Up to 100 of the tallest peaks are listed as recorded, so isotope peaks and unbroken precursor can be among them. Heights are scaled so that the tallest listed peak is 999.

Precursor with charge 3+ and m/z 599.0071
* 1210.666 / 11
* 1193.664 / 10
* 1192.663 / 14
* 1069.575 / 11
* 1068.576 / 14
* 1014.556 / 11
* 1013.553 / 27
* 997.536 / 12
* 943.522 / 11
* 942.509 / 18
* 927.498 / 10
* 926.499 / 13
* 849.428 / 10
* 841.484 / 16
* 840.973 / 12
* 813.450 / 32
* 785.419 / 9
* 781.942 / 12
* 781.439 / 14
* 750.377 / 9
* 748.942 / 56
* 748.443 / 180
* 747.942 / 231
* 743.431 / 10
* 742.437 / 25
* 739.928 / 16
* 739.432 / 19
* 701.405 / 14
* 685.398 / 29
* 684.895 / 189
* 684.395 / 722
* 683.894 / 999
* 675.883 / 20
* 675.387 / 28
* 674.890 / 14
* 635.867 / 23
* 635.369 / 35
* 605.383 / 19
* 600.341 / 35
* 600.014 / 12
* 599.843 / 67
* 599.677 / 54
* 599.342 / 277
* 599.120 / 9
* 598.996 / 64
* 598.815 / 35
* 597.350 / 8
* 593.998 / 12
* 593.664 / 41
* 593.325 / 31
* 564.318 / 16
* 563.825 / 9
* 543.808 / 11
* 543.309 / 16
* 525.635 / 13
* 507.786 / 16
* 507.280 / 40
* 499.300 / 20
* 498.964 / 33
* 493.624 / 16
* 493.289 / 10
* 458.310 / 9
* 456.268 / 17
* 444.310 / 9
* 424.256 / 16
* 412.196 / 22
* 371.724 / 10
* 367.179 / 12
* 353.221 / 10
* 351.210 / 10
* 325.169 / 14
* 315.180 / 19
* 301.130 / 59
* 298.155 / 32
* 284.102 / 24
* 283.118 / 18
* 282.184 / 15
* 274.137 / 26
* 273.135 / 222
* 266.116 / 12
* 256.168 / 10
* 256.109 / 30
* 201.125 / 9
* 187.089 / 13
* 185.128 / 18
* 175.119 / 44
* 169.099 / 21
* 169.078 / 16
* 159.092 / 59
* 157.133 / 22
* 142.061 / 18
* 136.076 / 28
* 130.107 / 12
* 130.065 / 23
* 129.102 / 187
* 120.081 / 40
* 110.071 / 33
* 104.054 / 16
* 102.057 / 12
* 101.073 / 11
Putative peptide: NWKPALAAIEQELRR (99%)
Modifications: none | Molecular formula: C80H131N25O22 | Calculated mass: 1793.9901 Da | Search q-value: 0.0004 | Source protein: Peptidase M16 domain protein (Amuc_0576, B2UPD6) | Taxon: Akkermansia muciniphila | Order taken from the database: A5-L6, A8-E10, Q11-E12, L13-R14
Annotated peaks:
imm. Q: 101.073
imm. E: 102.057
internal-AL-CO: 157.133
imm. W: 159.092
y1: 175.119
internal-AL: 185.128
internal-ALA: 256.168
a2: 273.135
a2 isotope: 274.137
internal-PAL: 282.184
b2-H2O: 283.118
b2-NH3: 284.102
b2: 301.130
internal-WK: 315.180
y5²⁺: 351.210
internal-PALA: 353.221
b3-NH3: 412.196
internal-PALAA: 424.256
y3: 444.310
y12³⁺: 456.268
y13³⁺: 498.964
y13³⁺ isotope: 499.300
y9²⁺: 543.309
y9²⁺ isotope: 543.808
p-NH3³⁺: 593.325
p-NH3³⁺ isotope: 593.664
p-NH3³⁺ 2nd isotope: 593.998
y11²⁺: 635.369
y11²⁺ isotope: 635.867
y12-H2O²⁺: 674.890
y12-NH3²⁺: 675.387
y12-NH3²⁺ isotope: 675.883
y12²⁺: 683.894
y12²⁺ isotope: 684.395
y12²⁺ 2nd isotope: 684.895
y12²⁺ 3rd isotope: 685.398
y5: 701.405
y13-NH3²⁺: 739.432
y13-NH3²⁺ isotope: 739.928
y13²⁺: 747.942
y13²⁺ isotope: 748.443
y13²⁺ 2nd isotope: 748.942
b7: 781.439
y14²⁺: 840.973
y7-NH3: 926.499
y7-NH3 isotope: 927.498
y8-NH3: 997.536
y9-NH3: 1068.576
y9-NH3 isotope: 1069.575

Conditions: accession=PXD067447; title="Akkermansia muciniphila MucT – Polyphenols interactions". Material from Akkermansia muciniphila ATCC BAA-835 was analysed. Sample details: strain: MucT (ATCC BAA-835); material: cells; medium: basal medium; treatment: vehicle control; time: 12 h. Digestion of the proteins employed trypsin. Measured on Orbitrap Exploris 480 (HCD).